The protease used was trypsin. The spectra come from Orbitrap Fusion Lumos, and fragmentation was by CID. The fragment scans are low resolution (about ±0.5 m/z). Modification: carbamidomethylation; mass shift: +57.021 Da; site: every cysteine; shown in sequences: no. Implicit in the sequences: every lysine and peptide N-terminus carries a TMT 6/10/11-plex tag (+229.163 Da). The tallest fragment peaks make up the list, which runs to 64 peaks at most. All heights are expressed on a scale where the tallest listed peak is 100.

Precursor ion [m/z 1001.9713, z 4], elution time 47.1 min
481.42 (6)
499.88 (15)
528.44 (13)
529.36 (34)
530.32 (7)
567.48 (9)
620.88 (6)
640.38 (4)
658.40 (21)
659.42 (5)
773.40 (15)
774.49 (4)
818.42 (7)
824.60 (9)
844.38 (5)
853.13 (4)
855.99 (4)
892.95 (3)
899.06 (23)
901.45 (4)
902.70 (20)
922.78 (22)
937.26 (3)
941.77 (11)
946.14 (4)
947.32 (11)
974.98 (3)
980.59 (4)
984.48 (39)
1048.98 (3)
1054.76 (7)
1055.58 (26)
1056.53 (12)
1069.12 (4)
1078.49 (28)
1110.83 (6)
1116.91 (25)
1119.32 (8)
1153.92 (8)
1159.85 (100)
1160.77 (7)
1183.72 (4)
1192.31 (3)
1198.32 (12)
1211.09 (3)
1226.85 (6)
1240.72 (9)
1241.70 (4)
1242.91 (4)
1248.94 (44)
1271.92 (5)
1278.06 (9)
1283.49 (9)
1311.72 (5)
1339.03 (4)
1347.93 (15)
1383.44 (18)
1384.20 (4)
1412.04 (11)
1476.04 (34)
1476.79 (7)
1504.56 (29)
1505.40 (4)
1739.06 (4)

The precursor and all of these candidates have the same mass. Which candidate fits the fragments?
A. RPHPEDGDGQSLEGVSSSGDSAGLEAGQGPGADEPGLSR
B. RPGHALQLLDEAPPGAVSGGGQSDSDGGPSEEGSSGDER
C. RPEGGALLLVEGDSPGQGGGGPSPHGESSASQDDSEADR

Answer: A
Counting the matched b and y ions gives 42 for A, 4 for B and 3 for C.

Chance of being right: 99%
Annotation: b_34+++ at 1159.85 | b_37+++ at 1248.94 | b_28+++ at 984.48 | y_5 at 529.36 | b_28++ at 1476.04 | b_29++ at 1504.56 | b_32+++ at 1078.49 | y_11 at 1055.58 | b_33+++ at 1116.91 | b_25+++ at 899.06 | b_26+++ at 922.78 | y_6 at 658.40 | b_15++ at 902.70 | b_26++ at 1383.44 | y_7 at 773.40 | y_10++ at 499.88 | b_25++ at 1347.93 | y_11++ at 528.44 | y_11 isotope at 1056.53 | b_22++ at 1198.32 | b_27+++ at 941.77 | b_27++ at 1412.04 | b_24++ at 1283.49 | y_13 at 1240.72 | b_8++ at 567.48 | b_13++ at 824.60 | b_20++ at 1119.32 | y_5 isotope at 530.32 | b_23++ at 1226.85 | b_6++ at 481.42 | y_13++ at 620.88 | y_6 isotope at 659.42 | y_14 at 1311.72 | y_8 at 844.38 | y_7 isotope at 774.49 | y_13 isotope at 1241.70 | b_14++ at 853.13 | y_9 at 901.45 | y_12 at 1183.72 | y_6-H2O at 640.38 | b_16++ at 946.14 | b_34++ at 1739.06